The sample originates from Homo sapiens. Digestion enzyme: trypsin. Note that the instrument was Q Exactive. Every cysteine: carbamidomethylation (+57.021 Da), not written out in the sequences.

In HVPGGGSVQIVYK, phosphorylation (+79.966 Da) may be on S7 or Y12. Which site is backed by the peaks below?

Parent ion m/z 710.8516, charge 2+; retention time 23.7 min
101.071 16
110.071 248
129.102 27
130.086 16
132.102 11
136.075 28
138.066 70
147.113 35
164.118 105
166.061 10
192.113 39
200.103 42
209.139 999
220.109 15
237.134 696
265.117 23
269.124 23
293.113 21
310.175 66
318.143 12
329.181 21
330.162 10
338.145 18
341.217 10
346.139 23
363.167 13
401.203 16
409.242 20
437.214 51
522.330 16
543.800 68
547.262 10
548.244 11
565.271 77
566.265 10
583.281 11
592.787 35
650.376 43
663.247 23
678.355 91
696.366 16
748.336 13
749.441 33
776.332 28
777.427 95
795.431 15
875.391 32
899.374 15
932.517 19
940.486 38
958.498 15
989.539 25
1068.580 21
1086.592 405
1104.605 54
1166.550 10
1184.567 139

The observation of y2 at 310.175, y3 at 409.242 and y4 at 522.330 is consistent with S7 and inconsistent with Y12. The modified residue is S7: HVPGGGS(+79.97)VQIVYK.

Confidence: secure
Fragment assignments: 147.113 is y1 | 310.175 is y2 | 409.242 is y3 | 522.330 is y4 | 1184.567 is y11 | 592.787 is y11++ | 237.134 is b2 | 899.374 is b9 | 129.102 is y1-H2O | 130.086 is y1-NH3 | 932.517 is y9-H3PO4 | 989.539 is y10-H3PO4 | 1086.592 is y11-H3PO4 | 1166.550 is y11-H2O | 543.800 is y11-H3PO4++ | 401.203 is b9-H3PO4++ | 547.262 is b11-H2O++ | 209.139 is a2 | 269.124 is int PGGG | 341.217 is int VQI | 101.071 is imm. Q | 110.071 is imm. H | 136.075 is imm. Y